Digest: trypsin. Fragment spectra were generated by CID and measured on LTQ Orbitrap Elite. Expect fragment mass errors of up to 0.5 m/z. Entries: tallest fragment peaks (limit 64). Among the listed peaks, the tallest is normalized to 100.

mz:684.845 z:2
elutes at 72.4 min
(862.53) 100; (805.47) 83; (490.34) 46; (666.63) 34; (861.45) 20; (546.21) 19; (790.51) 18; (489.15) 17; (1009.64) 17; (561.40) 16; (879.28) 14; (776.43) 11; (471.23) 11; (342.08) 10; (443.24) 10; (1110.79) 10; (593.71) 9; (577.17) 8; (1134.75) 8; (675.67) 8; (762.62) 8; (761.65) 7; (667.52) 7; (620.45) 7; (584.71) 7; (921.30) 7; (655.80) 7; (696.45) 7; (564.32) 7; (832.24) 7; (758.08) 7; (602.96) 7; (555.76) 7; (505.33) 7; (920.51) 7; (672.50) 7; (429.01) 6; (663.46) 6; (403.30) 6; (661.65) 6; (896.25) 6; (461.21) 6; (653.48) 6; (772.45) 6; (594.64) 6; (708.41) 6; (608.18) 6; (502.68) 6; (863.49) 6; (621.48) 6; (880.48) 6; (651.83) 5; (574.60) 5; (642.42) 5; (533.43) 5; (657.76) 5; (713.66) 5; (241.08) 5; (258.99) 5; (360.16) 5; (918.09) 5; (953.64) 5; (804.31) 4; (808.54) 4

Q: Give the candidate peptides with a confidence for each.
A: EETFGPFAPVFK
Match probability: 99%

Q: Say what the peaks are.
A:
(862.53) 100 [y(8)+]; (805.47) 83 [y(7)+]; (490.34) 46 [y(4)+]; (666.63) 34 [none]; (861.45) 20 [b(8)-H2O+]; (546.21) 19 [b(5)-H2O+]; (790.51) 18 [b(7)-H2O+]; (489.15) 17 [b(4)-H2O+]; (1009.64) 17 [y(9)+]; (561.40) 16 [y(5)+]; (879.28) 14 [b(8)+]; (776.43) 11 [none]; (471.23) 11 [none]; (342.08) 10 [b(3)-H2O+]; (443.24) 10 [none]; (1110.79) 10 [y(10)+]; (593.71) 9 [none]; (577.17) 8 [none]; (1134.75) 8 [none]; (675.67) 8 [none]; (762.62) 8 [none]; (761.65) 7 [none]; (667.52) 7 [none]; (620.45) 7 [y(11)++]; (584.71) 7 [none]; (921.30) 7 [none]; (655.80) 7 [none]; (696.45) 7 [none]; (564.32) 7 [b(5)+]; (832.24) 7 [none]; (758.08) 7 [none]; (602.96) 7 [none]; (555.76) 7 [none]; (505.33) 7 [y(9)++]; (920.51) 7 [none]; (672.50) 7 [none]; (429.01) 6 [none]; (663.46) 6 [none]; (403.30) 6 [y(7)++]; (661.65) 6 [none]; (896.25) 6 [none]; (461.21) 6 [none]; (653.48) 6 [none]; (772.45) 6 [none]; (594.64) 6 [none]; (708.41) 6 [y(6)+]; (608.18) 6 [none]; (502.68) 6 [none]; (863.49) 6 [y(8)+ M+1]; (621.48) 6 [none]; (880.48) 6 [b(8)+ M+1]; (651.83) 5 [none]; (574.60) 5 [none]; (642.42) 5 [none]; (533.43) 5 [none]; (657.76) 5 [none]; (713.66) 5 [none]; (241.08) 5 [b(2)-H2O+]; (258.99) 5 [none]; (360.16) 5 [b(3)+]; (918.09) 5 [none]; (953.64) 5 [none]; (804.31) 4 [none]; (808.54) 4 [b(7)+]

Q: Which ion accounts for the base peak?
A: m/z 862.53, ion y(8)+, the last 8 residues (GPFAPVFK), charge 1+.

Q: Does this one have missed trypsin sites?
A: Missed cleavages: none.

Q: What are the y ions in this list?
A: y4, y5, y6, y7, y8, y9, y10 and y11.